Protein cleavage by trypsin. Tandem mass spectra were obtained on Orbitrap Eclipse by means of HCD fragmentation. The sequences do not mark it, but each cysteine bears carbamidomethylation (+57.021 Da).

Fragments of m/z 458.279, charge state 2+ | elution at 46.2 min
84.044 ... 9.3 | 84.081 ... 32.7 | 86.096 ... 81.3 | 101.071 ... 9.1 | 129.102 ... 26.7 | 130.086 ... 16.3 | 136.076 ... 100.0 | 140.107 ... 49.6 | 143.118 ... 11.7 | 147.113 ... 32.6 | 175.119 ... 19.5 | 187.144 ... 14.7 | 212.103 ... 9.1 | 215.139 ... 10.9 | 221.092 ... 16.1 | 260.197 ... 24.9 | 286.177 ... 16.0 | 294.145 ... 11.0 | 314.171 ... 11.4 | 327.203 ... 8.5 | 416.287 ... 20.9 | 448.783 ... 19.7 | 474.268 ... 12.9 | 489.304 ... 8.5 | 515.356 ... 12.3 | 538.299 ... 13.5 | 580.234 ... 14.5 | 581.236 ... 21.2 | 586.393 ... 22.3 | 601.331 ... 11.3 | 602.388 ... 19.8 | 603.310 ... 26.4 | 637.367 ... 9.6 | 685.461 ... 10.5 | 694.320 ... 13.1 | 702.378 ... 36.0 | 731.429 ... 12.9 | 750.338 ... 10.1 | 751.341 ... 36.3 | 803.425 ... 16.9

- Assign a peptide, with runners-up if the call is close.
  ELALQTLK - 95%

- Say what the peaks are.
  147.11: y1
260.20: y2
489.30: y4
602.39: y5
314.17: b3
129.10: y1-H2O
130.09: y1-NH3
215.14: a2
286.18: a3
84.04: imm(E-H2O)
84.08: imm(K-NH3)
86.10: imm(L/I)
101.07: imm(Q)

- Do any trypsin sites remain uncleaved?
  Zero missed sites.

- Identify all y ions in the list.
  y1, y2, y4 and y5.